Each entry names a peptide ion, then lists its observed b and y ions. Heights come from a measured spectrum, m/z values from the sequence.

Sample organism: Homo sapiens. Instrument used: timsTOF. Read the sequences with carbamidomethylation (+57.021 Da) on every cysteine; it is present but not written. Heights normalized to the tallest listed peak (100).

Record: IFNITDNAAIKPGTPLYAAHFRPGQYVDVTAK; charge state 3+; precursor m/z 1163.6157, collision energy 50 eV
261.160 83 b2
375.203 69 b3
418.266 87 y4
533.293 84 y5
589.334 12 b5
889.441 43 b8
1073.563 100 b10
1144.595 51 y21++
1208.642 40 y22++
1336.221 35 y25++

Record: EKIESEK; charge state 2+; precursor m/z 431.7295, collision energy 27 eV
258.145 54 b2
363.187 73 y3
492.230 93 y4
587.304 46 b5
605.314 100 y5
716.346 12 b6
733.409 24 y6

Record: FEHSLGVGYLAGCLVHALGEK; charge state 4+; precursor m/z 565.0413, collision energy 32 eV
333.177 25 y3
414.177 56 b3
446.261 20 y4
501.209 58 b4
517.298 25 y5
542.284 60 y10++
577.803 100 y11++
614.293 28 b5
654.357 38 y6
671.315 34 b6
753.425 21 y7
770.383 27 b7
822.432 51 y16++
827.405 87 b8
866.509 27 y8
990.468 26 b9
991.501 14 b19++
1026.540 13 y9
1083.562 35 y10

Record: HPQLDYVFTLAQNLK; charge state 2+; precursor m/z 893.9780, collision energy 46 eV
374.240 57 y3
476.262 83 b4
502.298 48 y4
591.289 100 b5
686.420 45 y6
754.352 74 b6
787.467 89 y7
853.420 100 b7
934.536 100 y8
1101.536 35 b9
1214.620 81 b10

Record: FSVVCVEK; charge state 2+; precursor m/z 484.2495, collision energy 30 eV
276.155 55 y2
375.224 33 y3
535.254 65 y4
634.323 92 y5
733.391 100 y6
820.423 33 y7

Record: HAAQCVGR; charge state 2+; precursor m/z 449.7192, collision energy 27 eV
175.119 46 y1
209.103 79 b2
232.140 99 y2
331.209 52 y3
491.239 38 y4
568.230 73 b5
619.298 52 y5
690.335 100 y6
761.372 52 y7

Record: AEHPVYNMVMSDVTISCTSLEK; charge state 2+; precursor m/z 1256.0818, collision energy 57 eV
476.271 100 y4
577.319 93 y5
737.350 12 y6
824.382 47 y7
1038.514 28 y9
1041.482 13 b9
1172.523 57 b10

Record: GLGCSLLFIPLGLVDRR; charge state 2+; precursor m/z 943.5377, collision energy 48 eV
331.220 100 y2
388.165 99 b4
588.281 67 b6
701.365 25 b7
848.433 44 b8
925.558 54 y8
961.518 11 b9
1038.642 39 y9
1185.710 34 y10

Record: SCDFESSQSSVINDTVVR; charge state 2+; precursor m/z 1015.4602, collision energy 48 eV
363.097 57 b3
373.256 100 y3
474.303 71 y4
510.165 21 b4
639.208 38 b5
703.373 37 y6
726.240 63 b6
816.457 32 y7
915.526 47 y8
1089.590 32 y10
1391.713 64 y13

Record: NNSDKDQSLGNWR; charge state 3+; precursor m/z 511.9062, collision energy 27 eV
229.093 26 b2
316.125 23 b3
361.198 39 y2
430.722 35 y7++
431.152 31 b4
475.241 24 y3
532.263 100 y4
552.283 52 y9++
609.797 29 y10++
645.347 31 y5
653.313 52 y11++
674.274 16 b6
710.334 42 y12++
732.379 28 y6
860.437 23 y7
889.365 27 b8
975.464 28 y8
1103.559 16 y9

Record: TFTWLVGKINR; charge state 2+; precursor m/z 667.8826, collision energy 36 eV
530.341 48 y4
536.250 100 b4
587.362 95 y5
649.334 28 b5
686.431 32 y6
748.403 40 b6
799.515 54 y7
805.424 43 b7

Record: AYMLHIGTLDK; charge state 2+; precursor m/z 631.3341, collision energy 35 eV
366.148 89 b3
476.271 31 y4
479.232 50 b4
533.293 100 y5
616.291 75 b5
646.377 52 y6
729.375 49 b6
783.436 98 y7
887.444 48 b8
896.520 87 y8
1000.528 38 b9
1027.560 44 y9
1115.555 32 b10

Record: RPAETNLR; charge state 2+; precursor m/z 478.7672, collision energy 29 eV
288.203 100 y2
325.198 97 b3
402.246 54 y3
454.241 54 b4
503.294 26 y4
555.289 48 b5
632.336 28 y5
669.331 41 b6
703.373 65 y6
782.416 81 b7
800.426 50 y7

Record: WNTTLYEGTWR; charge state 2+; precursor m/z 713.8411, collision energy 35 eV
301.130 51 b2
361.198 45 y2
402.177 100 b3
462.246 42 y3
503.225 45 b4
519.267 58 y4
616.309 29 b5
648.310 95 y5
811.373 53 y6
924.457 51 y7
1025.505 37 y8
1126.553 33 y9
1240.596 30 y10